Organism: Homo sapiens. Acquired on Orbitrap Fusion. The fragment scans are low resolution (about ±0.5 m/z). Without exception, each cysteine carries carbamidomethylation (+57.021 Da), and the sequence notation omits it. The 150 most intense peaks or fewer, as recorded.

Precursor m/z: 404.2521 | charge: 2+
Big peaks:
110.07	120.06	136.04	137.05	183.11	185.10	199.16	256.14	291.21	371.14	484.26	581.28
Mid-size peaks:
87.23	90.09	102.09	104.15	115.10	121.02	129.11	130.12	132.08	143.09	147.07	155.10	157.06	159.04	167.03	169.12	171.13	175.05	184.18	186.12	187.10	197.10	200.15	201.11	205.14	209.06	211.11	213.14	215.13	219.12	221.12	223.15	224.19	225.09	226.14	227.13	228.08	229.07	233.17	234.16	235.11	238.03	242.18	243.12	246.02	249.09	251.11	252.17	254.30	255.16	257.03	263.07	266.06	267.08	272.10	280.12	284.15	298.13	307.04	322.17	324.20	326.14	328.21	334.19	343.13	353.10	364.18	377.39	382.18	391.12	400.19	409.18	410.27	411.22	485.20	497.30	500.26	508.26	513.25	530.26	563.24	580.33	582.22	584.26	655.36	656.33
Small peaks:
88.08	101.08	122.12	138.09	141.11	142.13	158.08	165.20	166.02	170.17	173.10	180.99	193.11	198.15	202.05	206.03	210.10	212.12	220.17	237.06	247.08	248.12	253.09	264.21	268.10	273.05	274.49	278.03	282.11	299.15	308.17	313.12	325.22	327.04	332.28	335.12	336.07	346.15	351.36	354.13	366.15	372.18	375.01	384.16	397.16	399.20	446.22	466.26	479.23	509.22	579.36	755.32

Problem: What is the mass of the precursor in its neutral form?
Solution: First m/z − 1.00728, then × 2: 806.490 Da.

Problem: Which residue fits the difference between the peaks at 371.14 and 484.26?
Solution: Measured gap 113.12 versus residue mass 113.08: a match to leucine or isoleucine (L/I).

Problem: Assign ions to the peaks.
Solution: y1 = 185.10, a2 = 199.16, b2-H2O = 209.06, b2 = 227.13, y2 = 256.14, y5^2 = 291.21, b3 = 324.20, y3 = 371.14, y3 M+1 = 372.18, y4-H2O = 466.26, y4 = 484.26, y4 M+1 = 485.20, y5 = 581.28, y5 M+1 = 582.22

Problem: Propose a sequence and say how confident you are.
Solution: LLPLDAR(+10) (firm)